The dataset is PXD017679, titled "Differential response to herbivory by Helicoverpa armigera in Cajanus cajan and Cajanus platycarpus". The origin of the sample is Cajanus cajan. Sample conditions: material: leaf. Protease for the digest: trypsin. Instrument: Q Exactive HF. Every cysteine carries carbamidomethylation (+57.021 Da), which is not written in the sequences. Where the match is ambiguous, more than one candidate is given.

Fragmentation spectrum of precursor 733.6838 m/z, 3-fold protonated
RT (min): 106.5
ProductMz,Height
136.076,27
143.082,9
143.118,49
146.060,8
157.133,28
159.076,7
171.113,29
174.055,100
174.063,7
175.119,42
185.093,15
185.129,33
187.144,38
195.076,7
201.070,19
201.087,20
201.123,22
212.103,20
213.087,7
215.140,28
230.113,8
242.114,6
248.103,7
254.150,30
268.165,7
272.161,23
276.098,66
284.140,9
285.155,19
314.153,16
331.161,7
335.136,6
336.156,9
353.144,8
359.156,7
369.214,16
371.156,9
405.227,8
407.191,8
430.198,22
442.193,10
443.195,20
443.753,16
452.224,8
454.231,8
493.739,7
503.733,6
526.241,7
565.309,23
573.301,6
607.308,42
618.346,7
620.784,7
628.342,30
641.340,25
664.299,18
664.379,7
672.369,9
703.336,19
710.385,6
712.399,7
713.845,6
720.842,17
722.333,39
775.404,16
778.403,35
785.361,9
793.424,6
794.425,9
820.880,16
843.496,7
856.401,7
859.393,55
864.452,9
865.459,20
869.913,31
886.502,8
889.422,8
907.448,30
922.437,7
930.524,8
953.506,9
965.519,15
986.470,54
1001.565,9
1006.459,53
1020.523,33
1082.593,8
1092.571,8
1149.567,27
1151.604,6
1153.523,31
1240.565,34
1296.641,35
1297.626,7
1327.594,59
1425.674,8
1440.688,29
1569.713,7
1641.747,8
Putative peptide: AVETSAAELSSFFHDMAVMR, highly likely
Elemental formula: C95H147N25O31S2 | Monoisotopic mass: 2198.0136 Da | Matched intensity: 34% | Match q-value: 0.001
Peaks accounted for: 1327.594 = y11, 859.393 = y7, 1006.459 = y8, 143.118 = a2, 607.308 = y5, 175.119 = y1, 722.333 = y6, 1240.565 = y10, 1153.523 = y9, 1440.688 = y12, 171.113 = b2, 272.161 = a3, 430.198 = y7++, 212.103 = internal SAA-H2O, 664.299 = y11++, 720.842 = y12++, 820.880 = y14++, 785.361 = y13++, 230.113 = internal SAA, 405.227 = y3, 620.784 = y10++, 1569.713 = y13, 359.156 = internal SAAE, 331.161 = internal TSAA, 856.401 = y15++, 503.733 = y8++